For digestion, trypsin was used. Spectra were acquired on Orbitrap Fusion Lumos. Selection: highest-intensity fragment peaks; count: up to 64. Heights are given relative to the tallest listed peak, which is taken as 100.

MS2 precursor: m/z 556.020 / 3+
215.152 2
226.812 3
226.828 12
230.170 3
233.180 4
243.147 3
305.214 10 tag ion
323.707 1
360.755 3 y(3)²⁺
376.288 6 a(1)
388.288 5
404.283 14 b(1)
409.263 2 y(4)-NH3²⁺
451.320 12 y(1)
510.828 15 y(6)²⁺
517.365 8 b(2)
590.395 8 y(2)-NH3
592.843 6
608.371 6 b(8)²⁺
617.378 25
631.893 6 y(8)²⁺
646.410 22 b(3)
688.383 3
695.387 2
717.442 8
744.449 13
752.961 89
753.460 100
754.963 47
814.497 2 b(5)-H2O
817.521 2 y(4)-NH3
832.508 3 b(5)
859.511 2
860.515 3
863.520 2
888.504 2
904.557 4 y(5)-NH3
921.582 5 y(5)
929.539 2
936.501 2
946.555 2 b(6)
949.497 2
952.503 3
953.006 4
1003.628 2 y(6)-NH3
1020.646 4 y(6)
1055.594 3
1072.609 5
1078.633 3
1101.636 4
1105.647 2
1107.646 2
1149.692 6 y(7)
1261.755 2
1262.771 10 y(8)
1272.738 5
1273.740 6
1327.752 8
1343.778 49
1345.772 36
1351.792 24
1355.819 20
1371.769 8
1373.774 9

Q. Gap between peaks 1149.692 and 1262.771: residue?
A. Measured gap 113.079 versus residue mass 113.084: a match to leucine or isoleucine (L/I).

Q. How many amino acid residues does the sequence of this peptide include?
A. Residues: 9.

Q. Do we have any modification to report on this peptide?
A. Yes, it carries a TMTpro tag on the N-terminus and a TMTpro tag on K9.

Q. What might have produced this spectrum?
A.
#1 (tmtpro)-VLEVSNLRK(tmtpro) (99%)

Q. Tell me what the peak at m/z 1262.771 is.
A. Assignment for m/z 1262.771: y(8), i.e. the last 8 residues (LEVSNLRK), charge 1+.

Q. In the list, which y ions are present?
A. y1, y3, y5, y6, y7 and y8.

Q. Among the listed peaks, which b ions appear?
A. b1, b2, b3, b5, b6 and b8.

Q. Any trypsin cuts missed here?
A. The peptide has 1, after R8.